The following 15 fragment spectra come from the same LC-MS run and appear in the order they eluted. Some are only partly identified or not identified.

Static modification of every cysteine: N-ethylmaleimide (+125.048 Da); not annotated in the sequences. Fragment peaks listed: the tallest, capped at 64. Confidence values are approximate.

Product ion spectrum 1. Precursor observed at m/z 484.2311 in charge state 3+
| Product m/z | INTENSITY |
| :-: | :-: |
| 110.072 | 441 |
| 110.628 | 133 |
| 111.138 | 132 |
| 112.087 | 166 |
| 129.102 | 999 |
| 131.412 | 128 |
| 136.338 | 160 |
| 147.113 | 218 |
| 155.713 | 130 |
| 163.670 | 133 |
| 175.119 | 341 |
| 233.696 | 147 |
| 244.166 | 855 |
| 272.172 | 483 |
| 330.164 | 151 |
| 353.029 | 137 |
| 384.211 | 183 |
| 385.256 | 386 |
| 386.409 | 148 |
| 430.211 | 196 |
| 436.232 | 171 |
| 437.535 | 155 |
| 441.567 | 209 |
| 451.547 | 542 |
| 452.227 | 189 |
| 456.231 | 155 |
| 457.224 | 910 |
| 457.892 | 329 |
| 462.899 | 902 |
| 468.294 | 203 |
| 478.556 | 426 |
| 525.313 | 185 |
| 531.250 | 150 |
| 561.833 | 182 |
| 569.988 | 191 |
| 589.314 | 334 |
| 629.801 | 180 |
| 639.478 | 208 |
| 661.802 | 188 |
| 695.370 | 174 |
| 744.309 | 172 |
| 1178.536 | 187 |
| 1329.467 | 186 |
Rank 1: KM(ox)DKDNNGM(ox)IPR
Certainty: very likely
Residues whose order the peaks leave open: M2-N7, G8-M9
Marked peaks:
112.087,immonium R-NH3
175.119,y1+
272.172,y2+
385.256,y3+
462.899,parent-CH4SO+++
468.294,y4-CH4SO+
478.556,parent-NH3+++
525.313,y5-CH4SO+
589.314,y5+
629.801,y11-CH4SO++
661.802,y11++

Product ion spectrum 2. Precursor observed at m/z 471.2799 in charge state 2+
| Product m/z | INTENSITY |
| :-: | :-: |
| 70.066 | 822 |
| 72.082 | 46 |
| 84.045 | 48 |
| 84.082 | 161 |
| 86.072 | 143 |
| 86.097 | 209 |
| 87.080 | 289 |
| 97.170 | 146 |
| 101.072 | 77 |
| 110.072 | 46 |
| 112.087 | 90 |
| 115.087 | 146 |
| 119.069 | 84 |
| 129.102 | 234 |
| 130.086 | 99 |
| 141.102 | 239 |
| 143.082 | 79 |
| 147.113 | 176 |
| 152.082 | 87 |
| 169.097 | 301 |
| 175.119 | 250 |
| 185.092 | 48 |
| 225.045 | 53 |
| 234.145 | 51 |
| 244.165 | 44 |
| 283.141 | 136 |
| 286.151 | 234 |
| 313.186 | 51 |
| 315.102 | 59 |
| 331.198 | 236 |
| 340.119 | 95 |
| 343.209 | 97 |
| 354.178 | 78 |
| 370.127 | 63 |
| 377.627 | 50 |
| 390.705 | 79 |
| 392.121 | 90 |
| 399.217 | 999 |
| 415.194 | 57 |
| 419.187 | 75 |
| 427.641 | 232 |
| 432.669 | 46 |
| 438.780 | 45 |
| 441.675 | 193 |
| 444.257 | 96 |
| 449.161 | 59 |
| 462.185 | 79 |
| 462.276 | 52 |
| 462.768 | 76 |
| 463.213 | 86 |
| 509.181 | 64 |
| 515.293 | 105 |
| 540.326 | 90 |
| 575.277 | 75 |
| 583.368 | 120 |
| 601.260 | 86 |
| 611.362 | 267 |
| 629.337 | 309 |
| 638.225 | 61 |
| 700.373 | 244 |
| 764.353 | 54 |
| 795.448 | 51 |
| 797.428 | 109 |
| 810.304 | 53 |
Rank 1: RIAAQAPSK
Certainty: likely
Marked peaks:
70.066,immonium P
84.045,immonium Q-NH3
84.082,immonium K-NH3
86.097,immonium L/I
101.072,immonium Q
112.087,immonium R-NH3
129.102,y1-H2O+
130.086,y1-NH3+
147.113,y1+
234.145,y2+
313.186,y3-H2O+
331.198,y3+
462.276,parent-H2O++
462.768,parent-NH3++
540.326,b5+
583.368,a6+
611.362,b6+
795.448,b8+
Another precursor seems to contribute: AAPANATPAR (2+), giving b2+ 143.082, y1+ 175.119, y3+ 343.209, y4+ 444.257, y5+ 515.293, y6+ 629.337, y7+ 700.373, y8+ 797.428

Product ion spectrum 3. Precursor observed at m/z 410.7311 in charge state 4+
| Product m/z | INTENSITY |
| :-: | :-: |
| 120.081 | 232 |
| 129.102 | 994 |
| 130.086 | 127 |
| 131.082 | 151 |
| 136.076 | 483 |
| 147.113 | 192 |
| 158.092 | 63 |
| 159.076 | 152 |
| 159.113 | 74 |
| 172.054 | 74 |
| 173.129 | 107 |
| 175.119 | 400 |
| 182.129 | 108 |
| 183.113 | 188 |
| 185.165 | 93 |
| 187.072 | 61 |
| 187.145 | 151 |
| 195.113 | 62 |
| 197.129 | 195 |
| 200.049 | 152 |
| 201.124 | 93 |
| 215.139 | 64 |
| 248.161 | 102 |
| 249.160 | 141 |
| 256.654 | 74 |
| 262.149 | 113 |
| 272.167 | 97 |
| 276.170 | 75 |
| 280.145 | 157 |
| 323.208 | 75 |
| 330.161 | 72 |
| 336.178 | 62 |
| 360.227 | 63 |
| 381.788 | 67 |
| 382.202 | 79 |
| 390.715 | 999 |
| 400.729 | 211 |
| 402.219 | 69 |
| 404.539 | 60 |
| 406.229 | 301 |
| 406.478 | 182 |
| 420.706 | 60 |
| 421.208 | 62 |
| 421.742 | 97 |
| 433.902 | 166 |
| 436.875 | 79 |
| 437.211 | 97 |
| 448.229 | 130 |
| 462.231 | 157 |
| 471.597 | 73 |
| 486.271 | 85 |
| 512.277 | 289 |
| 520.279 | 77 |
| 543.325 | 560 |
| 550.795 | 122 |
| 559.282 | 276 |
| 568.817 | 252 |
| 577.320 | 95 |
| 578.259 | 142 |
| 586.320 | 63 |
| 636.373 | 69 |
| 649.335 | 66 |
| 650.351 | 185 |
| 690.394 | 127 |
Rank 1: QVIYLKDPNRTHR
Certainty: near certain
Residues whose order the peaks leave open: Q1-V2, P8-H12
Marked peaks:
136.076,immonium Y
158.092,y1-NH3+
175.119,y1+
323.208,b3-H2O+
382.202,y6-NH3++
390.715,y6++
406.229,parent-H2O++++
406.478,parent-NH3++++
421.742,b7-H2O++
433.902,y10+++
448.229,y7++
471.597,y11+++
486.271,b4-H2O+
512.277,y8++
520.279,int YLKD
568.817,y9++
650.351,y10++

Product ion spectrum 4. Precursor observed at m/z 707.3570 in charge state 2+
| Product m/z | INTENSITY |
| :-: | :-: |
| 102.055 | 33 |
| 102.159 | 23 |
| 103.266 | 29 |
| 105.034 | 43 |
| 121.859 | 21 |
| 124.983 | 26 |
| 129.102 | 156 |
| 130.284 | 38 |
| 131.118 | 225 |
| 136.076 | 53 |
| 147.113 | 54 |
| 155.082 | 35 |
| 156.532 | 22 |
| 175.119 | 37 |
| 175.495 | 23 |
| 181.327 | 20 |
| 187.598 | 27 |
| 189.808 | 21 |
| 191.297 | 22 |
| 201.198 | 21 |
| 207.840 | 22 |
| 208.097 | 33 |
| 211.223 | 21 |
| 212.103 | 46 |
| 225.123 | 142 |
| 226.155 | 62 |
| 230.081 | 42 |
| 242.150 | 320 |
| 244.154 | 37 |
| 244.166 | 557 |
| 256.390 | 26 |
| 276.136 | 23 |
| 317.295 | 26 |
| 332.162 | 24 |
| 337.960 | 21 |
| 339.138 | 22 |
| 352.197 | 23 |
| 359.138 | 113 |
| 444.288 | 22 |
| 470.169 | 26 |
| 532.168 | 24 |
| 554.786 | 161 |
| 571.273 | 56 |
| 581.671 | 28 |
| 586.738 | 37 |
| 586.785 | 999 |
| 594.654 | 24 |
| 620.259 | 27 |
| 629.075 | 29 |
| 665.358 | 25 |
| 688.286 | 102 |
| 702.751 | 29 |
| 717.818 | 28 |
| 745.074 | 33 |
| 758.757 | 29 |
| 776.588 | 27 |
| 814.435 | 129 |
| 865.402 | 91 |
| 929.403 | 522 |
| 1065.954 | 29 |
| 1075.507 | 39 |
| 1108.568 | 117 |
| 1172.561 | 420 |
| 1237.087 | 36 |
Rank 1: LQPGGM(ox)PTSLGDPK
Certainty: likely
Marked peaks:
129.102,y1-H2O+
147.113,y1+
155.082,int PG
212.103,int PGG
225.123,b2-NH3+
226.155,y2-H2O+
242.150,b2+
244.166,y2+
359.138,int PGGM(ox)
554.786,y12-CH4SO++
571.273,int PTSLGD
586.785,y12++
814.435,y8+
1075.507,y11+
1108.568,y12-CH4SO+
1172.561,y12+

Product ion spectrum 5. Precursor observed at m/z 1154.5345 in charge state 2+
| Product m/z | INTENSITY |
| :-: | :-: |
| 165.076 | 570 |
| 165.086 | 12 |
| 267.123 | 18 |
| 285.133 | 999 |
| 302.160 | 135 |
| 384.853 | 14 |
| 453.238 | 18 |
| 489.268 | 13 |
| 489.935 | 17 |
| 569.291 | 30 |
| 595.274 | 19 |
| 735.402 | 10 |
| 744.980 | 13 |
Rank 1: unassigned

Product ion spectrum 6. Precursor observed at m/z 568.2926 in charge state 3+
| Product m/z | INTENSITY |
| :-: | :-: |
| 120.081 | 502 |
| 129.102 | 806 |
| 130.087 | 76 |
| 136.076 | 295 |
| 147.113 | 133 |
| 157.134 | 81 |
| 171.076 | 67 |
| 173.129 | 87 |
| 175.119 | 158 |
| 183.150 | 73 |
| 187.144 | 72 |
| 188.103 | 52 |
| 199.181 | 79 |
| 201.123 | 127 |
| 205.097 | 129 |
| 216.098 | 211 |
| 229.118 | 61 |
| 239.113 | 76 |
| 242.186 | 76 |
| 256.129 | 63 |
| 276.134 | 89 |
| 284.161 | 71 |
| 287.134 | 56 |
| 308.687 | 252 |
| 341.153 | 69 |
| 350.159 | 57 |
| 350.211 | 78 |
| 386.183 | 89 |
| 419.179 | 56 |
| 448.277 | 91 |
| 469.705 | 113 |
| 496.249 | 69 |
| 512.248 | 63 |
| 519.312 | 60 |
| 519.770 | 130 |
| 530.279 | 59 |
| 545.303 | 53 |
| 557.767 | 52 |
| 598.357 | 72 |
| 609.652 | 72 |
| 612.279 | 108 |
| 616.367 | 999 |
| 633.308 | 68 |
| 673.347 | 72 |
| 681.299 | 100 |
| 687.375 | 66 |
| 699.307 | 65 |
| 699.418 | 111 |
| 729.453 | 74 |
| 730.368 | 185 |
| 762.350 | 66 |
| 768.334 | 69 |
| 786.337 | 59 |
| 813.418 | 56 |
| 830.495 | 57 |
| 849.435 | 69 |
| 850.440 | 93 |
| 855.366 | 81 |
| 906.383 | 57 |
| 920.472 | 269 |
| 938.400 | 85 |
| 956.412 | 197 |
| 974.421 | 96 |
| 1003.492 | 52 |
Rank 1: not identified

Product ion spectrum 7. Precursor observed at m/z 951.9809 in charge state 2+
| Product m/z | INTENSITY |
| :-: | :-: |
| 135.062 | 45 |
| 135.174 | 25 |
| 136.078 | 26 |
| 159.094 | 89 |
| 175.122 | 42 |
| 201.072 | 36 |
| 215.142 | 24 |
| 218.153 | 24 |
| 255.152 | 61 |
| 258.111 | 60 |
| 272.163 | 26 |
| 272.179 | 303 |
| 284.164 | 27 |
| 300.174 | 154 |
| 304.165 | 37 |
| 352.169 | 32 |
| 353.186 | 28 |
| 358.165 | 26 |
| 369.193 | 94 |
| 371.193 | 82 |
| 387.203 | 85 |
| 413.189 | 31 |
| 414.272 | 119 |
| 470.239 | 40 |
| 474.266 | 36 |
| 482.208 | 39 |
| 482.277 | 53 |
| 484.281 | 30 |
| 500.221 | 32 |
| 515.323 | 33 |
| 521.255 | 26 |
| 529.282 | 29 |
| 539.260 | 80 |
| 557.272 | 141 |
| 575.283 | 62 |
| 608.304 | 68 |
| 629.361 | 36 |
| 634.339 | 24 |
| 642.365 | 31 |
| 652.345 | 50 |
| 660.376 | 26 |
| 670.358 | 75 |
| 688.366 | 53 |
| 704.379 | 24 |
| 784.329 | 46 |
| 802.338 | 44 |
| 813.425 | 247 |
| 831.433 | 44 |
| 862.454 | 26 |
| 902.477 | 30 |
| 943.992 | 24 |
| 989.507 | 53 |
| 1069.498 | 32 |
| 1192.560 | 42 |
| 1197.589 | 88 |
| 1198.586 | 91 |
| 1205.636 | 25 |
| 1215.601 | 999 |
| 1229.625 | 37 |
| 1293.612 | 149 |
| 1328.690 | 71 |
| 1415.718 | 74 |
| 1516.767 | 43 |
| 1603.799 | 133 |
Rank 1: no peptide assigned

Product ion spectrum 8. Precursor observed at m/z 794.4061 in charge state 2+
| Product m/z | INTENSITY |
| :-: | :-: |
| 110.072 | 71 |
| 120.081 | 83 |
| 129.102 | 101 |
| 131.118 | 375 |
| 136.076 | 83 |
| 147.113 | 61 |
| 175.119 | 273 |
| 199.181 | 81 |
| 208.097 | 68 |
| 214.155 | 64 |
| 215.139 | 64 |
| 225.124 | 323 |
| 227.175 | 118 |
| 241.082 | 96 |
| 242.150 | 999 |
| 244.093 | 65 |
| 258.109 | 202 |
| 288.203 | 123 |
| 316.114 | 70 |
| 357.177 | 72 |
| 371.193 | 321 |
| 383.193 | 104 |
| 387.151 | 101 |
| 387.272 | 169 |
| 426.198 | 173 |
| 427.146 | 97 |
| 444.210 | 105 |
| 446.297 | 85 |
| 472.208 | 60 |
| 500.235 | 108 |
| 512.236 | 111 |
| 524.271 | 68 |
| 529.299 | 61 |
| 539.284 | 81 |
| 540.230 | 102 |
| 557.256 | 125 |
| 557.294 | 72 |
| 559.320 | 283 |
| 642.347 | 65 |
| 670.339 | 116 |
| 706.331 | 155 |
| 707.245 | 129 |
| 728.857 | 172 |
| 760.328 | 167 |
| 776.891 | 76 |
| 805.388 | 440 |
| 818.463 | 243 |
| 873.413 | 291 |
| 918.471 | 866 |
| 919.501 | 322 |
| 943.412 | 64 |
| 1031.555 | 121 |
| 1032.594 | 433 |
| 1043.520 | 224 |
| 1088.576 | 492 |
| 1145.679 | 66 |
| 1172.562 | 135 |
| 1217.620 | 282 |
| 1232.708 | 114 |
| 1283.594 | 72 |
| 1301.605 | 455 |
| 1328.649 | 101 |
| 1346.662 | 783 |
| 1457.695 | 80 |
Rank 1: none found
Some peaks fit a peptide that may have been co-isolated: IDQSILTGESVSVIK (2+), giving y1+ 147.113, b3+ 357.177, b4+ 444.210, y4+ 446.297, b5+ 557.294, y8+ 818.463, y10+ 1032.594, y11+ 1145.679, y12+ 1232.708

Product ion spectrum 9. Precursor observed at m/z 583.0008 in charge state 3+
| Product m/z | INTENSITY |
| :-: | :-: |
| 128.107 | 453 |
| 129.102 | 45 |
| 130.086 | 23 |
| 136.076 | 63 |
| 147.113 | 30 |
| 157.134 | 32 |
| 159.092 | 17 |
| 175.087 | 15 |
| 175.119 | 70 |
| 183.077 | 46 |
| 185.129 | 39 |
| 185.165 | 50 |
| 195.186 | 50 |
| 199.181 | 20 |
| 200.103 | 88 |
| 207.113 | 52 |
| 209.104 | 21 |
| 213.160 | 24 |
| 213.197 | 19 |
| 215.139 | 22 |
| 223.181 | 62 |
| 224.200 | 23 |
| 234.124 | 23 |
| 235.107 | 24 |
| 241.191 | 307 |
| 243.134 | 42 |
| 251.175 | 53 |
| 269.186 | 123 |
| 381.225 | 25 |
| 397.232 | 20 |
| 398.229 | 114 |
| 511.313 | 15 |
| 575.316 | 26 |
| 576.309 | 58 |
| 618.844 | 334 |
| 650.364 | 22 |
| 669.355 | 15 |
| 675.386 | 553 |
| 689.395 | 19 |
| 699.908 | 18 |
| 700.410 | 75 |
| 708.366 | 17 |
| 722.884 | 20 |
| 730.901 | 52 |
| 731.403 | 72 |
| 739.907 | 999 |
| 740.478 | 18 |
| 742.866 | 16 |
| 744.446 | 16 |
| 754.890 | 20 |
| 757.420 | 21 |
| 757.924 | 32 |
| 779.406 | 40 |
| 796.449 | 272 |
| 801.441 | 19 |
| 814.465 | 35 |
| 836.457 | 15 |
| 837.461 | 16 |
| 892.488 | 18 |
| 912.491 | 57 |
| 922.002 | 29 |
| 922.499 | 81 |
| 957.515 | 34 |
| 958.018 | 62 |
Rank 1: no confident match

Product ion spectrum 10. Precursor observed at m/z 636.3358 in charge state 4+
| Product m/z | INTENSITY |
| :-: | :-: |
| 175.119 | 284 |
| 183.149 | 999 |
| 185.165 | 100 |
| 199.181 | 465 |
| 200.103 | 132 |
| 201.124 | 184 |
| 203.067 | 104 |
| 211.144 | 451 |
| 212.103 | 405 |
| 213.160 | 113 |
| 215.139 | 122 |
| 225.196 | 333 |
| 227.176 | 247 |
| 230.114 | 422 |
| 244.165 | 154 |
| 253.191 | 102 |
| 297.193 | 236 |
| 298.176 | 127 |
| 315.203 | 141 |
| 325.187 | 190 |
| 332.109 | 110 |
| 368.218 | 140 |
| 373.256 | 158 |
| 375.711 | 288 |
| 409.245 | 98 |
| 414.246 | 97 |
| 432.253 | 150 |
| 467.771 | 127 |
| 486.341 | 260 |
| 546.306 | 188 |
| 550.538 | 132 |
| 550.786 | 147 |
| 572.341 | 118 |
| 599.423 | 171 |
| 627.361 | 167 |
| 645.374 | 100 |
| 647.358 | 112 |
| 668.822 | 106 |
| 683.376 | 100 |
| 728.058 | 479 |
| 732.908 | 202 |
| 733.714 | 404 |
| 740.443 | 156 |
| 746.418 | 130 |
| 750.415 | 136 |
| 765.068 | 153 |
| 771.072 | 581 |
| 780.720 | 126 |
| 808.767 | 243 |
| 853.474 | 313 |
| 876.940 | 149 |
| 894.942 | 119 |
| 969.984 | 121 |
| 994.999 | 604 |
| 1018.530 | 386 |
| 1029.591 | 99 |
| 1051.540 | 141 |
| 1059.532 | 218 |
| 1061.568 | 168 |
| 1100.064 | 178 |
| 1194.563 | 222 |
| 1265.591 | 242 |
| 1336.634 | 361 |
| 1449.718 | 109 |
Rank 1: unidentified

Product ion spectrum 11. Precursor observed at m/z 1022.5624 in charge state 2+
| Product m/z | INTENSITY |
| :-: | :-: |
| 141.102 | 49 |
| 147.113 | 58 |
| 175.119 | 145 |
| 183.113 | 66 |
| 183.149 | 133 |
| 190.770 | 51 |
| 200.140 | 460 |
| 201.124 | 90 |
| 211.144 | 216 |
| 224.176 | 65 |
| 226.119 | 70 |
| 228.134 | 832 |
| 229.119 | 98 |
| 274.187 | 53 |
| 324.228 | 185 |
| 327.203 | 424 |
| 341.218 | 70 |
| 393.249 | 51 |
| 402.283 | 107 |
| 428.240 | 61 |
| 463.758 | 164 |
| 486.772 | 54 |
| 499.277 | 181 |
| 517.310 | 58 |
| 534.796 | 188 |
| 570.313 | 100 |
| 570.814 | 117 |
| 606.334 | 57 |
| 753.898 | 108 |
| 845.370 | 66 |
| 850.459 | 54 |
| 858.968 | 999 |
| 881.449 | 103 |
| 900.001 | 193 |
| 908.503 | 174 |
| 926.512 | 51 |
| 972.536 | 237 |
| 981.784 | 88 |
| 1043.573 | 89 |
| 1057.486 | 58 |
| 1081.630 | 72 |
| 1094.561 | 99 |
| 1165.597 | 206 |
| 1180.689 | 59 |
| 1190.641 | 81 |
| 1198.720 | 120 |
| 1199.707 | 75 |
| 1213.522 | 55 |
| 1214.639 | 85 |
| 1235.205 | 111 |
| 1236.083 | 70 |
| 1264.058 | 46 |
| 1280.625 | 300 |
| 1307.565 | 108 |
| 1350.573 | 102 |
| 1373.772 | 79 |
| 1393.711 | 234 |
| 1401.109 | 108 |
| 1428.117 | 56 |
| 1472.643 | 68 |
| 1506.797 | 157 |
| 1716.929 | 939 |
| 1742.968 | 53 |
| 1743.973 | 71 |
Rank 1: unidentified

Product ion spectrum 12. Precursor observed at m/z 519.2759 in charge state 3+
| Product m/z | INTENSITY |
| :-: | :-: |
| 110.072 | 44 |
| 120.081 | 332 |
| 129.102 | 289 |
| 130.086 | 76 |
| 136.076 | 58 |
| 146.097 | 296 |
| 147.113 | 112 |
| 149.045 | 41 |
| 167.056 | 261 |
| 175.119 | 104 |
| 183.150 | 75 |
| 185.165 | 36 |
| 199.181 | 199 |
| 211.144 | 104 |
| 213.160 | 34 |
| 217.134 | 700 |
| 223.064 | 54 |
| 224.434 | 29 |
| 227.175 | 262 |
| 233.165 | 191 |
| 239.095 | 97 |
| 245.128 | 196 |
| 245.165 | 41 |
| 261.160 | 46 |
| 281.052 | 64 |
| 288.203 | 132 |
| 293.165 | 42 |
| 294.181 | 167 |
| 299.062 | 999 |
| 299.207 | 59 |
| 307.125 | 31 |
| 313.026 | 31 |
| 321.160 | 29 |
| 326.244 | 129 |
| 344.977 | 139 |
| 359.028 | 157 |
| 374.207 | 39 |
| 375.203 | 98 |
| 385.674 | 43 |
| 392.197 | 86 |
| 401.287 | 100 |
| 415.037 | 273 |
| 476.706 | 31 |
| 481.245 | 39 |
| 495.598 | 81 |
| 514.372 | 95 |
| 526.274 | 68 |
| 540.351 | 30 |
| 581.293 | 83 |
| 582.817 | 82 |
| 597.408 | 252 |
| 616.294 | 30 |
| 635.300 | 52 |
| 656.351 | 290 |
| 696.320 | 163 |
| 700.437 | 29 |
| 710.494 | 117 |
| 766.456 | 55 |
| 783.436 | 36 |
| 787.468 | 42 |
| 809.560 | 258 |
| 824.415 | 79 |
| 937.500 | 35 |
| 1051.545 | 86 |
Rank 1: unassigned

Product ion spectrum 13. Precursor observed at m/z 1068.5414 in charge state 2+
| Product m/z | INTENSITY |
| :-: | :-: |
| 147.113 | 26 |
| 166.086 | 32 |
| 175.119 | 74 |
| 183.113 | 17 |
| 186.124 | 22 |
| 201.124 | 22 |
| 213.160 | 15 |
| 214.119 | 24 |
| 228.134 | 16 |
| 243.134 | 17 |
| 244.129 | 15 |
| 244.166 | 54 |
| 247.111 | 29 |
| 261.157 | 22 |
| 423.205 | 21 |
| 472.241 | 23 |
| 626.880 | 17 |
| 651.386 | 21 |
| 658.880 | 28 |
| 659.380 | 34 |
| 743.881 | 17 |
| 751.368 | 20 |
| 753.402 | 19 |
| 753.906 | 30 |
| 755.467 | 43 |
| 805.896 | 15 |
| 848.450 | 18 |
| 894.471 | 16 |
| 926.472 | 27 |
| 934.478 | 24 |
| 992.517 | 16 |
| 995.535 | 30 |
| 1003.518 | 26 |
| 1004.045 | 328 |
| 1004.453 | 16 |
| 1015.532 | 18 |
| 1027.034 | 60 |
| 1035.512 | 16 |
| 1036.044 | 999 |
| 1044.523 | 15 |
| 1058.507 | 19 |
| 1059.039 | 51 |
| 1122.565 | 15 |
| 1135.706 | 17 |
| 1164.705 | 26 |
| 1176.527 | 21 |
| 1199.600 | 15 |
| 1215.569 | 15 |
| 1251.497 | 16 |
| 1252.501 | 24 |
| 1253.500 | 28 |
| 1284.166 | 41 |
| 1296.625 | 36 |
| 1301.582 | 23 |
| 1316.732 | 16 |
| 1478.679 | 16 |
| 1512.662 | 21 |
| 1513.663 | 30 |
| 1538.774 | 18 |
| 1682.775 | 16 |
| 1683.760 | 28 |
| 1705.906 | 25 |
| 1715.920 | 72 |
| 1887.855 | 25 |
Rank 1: no reliable match

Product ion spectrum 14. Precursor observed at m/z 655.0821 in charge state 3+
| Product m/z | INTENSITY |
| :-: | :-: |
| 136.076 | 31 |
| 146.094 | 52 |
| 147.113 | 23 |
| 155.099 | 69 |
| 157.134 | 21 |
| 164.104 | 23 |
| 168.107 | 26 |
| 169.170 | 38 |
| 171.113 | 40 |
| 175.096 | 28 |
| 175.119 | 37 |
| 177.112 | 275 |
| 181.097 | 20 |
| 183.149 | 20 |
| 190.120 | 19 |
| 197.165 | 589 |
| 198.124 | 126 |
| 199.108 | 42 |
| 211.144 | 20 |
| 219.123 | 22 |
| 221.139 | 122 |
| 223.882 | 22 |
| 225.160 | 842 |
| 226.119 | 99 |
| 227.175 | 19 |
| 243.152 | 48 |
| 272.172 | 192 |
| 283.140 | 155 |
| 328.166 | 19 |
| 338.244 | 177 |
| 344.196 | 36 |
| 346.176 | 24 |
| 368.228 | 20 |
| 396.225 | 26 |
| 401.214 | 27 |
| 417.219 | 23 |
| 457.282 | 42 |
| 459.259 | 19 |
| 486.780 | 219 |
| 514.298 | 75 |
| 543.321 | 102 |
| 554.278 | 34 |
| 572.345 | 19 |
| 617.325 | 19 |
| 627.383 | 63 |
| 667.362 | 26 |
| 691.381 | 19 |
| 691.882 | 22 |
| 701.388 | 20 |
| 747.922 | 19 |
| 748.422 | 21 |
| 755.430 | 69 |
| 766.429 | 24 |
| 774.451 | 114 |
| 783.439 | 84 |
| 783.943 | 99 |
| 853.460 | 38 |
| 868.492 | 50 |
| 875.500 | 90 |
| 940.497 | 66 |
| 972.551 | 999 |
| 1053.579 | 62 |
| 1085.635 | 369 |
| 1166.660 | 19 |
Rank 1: no reliable match

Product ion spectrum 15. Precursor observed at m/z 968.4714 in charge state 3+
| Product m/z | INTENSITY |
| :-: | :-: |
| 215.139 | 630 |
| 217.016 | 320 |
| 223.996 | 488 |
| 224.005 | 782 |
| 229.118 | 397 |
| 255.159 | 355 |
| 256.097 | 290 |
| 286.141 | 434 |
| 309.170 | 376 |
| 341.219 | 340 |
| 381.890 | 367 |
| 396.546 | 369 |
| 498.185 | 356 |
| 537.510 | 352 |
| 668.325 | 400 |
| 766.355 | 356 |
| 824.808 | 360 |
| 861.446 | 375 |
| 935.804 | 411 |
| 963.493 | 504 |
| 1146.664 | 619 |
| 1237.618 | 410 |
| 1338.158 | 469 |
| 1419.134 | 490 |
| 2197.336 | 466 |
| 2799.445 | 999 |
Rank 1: no peptide assigned

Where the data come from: Biological source: Drosophila melanogaster. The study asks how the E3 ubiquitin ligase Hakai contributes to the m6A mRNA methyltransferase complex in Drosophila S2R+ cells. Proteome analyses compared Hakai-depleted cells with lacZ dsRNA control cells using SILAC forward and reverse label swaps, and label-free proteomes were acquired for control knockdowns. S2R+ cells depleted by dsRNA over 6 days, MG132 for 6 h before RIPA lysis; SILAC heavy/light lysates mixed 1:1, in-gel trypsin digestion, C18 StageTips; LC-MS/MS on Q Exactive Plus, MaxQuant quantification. Experimental condition: strain: S2R+; material: cells; genotype: control knockdown (lacZ dsRNA). Proteins were cut into peptides with trypsin. Recorded with HCD fragmentation (instrument: Q Exactive Plus).